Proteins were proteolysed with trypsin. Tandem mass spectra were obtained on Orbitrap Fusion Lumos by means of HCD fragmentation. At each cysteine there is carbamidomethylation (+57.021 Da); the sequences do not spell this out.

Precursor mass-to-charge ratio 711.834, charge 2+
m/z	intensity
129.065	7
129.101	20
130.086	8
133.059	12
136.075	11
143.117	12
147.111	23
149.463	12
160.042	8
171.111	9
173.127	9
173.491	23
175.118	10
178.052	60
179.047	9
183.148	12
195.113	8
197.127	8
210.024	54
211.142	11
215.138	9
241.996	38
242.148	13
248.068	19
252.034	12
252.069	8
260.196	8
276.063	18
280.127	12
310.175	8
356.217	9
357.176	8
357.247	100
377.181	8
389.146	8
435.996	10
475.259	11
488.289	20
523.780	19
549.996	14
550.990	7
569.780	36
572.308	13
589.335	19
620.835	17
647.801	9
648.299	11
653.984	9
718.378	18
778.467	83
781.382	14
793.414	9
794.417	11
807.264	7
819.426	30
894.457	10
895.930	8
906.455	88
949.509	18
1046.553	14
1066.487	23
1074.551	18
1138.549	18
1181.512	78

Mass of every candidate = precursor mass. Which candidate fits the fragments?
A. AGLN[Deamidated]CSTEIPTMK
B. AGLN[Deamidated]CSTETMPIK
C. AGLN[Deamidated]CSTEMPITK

AGLN[Deamidated]CSTETMPIK (B). Count of matched b and y ions: 11 for A, 14 for B and 11 for C.

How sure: 0.99
Peak labels: y1 (147.111), y2 (260.196), y3 (357.247), y4 (488.289), y5 (589.335), y6 (718.378), y7 (819.426), y8 (906.455), y9 (1066.487), y10 (1181.512), y11(2+) (647.801), b2 (129.065), b3 (242.148), b4 (357.176), y1-18 (129.101), y1-17 (130.086), y5-17 (572.308), internal LN[Deamidated]C (389.146), y11(2+) iso1 (648.299)